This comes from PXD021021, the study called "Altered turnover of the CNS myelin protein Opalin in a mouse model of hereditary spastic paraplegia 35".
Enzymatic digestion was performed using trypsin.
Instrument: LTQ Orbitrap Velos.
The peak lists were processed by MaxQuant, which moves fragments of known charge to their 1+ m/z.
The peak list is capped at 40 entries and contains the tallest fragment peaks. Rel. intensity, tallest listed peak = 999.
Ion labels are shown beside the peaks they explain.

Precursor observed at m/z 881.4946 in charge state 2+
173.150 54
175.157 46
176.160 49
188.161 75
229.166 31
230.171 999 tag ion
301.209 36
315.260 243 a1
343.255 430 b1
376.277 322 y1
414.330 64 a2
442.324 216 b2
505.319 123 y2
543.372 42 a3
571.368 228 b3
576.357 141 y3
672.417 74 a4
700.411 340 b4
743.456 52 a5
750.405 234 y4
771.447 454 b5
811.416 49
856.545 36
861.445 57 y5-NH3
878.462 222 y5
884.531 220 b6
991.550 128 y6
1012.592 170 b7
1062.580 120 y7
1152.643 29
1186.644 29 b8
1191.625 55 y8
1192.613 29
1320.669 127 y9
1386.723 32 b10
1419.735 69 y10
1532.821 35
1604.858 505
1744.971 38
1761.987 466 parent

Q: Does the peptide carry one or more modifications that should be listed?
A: Yes, the peptide is modified: a TMT 6/10/11-plex tag on the N-terminus, propionamide on C8 and a TMT 6/10/11-plex tag on K11.

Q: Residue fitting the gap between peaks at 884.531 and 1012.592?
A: The gap comes to 128.061. The residue that fits is glutamine (Q), residue mass 128.059.

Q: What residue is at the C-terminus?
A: K = lysine.

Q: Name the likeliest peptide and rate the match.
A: [TMT6plex]-LVEEAIQC[Propionamide]AEK[TMT6plex] [0.99]

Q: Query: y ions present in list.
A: y1, y2, y3, y4, y5, y6, y7, y8, y9 and y10.

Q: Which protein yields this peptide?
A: Enoyl-CoA hydratase, mitochondrial (Echs1, Q8BH95), residues 218 to 228.

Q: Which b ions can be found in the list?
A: b1, b2, b3, b4, b5, b6, b7, b8 and b10.

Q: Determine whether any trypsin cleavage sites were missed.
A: None present.